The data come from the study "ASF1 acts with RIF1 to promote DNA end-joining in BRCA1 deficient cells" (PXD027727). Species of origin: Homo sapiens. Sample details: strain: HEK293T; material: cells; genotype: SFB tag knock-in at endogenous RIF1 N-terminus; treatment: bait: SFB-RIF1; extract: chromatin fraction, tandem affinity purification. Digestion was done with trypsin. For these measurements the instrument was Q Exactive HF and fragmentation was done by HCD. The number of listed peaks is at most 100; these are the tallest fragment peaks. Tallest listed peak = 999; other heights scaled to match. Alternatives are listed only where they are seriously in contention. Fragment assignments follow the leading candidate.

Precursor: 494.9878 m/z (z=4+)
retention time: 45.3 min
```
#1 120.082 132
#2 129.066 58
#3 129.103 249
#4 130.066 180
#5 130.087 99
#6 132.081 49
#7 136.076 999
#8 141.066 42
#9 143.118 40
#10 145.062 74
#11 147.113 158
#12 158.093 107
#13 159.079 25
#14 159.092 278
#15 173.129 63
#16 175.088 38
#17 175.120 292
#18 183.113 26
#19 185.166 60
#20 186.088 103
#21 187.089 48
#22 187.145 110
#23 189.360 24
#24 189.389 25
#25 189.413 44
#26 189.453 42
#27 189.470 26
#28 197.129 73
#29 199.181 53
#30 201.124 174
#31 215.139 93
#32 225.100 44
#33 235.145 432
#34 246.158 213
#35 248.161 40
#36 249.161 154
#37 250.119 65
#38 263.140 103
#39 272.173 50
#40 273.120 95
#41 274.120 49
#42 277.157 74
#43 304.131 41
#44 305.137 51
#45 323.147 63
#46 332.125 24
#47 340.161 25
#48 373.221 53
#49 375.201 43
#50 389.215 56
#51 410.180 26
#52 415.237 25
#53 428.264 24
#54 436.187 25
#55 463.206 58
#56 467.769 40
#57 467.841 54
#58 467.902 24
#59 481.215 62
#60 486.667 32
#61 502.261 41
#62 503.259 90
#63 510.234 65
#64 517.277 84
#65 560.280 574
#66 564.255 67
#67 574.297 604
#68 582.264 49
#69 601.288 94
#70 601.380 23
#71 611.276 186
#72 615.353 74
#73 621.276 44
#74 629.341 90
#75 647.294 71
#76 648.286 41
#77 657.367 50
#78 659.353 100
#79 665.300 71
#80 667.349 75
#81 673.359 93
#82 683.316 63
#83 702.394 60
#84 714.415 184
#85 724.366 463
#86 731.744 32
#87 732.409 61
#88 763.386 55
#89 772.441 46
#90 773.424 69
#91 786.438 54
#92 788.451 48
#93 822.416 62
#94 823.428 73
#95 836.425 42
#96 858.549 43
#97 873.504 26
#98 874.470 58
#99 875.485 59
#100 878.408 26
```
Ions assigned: 136.076 immonium Y | 574.297 y(6) | 175.120 y(1) | 159.092 immonium W | 246.158 y(2) | 158.093 a(2) | 186.088 b(2) | 273.120 internal-SGQ | 673.359 y(7) | 517.277 y(5) | 665.300 b(7)-H2O | 564.255 b(6)-H2O | 323.147 b(3) | 683.316 b(7) | 481.215 b(5) | 463.206 b(5)-H2O | 389.215 y(3) | 305.137 b(3)-H2O | 582.264 b(6) | 836.425 y(8) | 502.261 y(10)-H2O²⁺ | 410.180 b(4) | 436.187 internal-SGQY
ID: NAHSATTWSGQYVGGAE(me)AR
ID confidence: likely
Also possible: none found
Measured neutral mass: 1975.922 Da